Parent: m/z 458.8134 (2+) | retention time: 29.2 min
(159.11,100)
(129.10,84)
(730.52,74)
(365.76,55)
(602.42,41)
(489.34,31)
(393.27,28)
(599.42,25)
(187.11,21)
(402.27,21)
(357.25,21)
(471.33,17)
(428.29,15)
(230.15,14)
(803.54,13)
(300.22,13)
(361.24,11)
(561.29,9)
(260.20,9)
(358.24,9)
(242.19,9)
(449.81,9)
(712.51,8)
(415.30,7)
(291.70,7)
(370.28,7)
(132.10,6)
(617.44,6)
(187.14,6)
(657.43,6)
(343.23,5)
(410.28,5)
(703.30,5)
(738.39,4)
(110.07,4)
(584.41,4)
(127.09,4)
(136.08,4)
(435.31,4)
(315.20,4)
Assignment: SVKIKTKL (high, 99%)
Elemental formula: C42H81N11O11
Theoretical neutral mass: 915.6117 Da
Mass error: +0.6 ppm
Explained intensity: 71%
Bonds covered: 7 of 7
Source protein: THO complex subunit 2 (THOC2, Q8NI27)
Location: 148-155
Taxon: Homo sapiens
Observed mass: 915.612 Da
Ion assignments: y1 = 132.10 | y2 = 260.20 | y3 = 361.24 | y4 = 489.34 | y5 = 602.42 | y6 = 730.52 | y6^2+ = 365.76 | y7^2+ = 415.30 | b2 = 187.11 | b3 = 315.20 | b4 = 428.29 | b6 = 657.43 | b7^2+ = 393.27 | y2-H2O = 242.19 | y3-H2O = 343.23 | y4-H2O = 471.33 | y5-H2O = 584.41 | y6-H2O = 712.51 | y6-NH3^2+ = 357.25 | b4-H2O = 410.28 | a2 = 159.11 | precursor-H2O^2+ = 449.81 | int. KT = 230.15 | int. KTK = 358.24 | int. KIK = 370.28

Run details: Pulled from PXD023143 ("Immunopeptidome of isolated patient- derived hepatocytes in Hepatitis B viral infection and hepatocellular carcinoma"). The sample was taken from Homo sapiens. Conditions of this sample: extract: HLA-I bound peptides (immunoprecipitation). Digestion: none; peptides measured without protease treatment. Data were collected with HCD fragmentation on Orbitrap Fusion Lumos.